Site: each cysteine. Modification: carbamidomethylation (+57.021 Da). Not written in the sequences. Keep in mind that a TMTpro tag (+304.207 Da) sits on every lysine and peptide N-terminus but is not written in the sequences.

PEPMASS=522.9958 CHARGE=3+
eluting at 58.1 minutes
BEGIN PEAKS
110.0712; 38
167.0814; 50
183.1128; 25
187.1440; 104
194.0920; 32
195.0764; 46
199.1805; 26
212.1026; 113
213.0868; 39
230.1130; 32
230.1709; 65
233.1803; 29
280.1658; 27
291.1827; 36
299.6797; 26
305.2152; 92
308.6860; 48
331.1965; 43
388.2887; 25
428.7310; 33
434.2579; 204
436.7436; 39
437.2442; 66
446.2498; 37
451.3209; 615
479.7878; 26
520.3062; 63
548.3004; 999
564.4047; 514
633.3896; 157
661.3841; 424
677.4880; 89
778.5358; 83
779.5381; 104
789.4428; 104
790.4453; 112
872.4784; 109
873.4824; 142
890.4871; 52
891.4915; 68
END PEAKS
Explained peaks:
y_1	451.3209
y_2	564.4047
y_3	677.4880
y_4	778.5358
b_1	434.2579
b_2	548.3004
b_3	661.3841
b_4	789.4428
b_5	890.4871
b_5-H2O	872.4784
a_2	520.3062
a_3	633.3896
internal-QT-H2O	212.1026
internal-QT	230.1130
intact tag	305.2152
First choice: ENIQTLLK
Match confidence: 99%
Share of listed intensity explained: 74%; Backbone bonds with an ion: 7 of 7; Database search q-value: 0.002; Protein match: Ankycorbin (RAI14, Q9P0K7); Organism: Homo sapiens; Residues whose order the peaks leave open: none

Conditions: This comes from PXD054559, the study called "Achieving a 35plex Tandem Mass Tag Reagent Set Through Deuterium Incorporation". The biological material was derived from Homo sapiens. Peptides were generated by digestion with trypsin. Peptides were fragmented with HCD.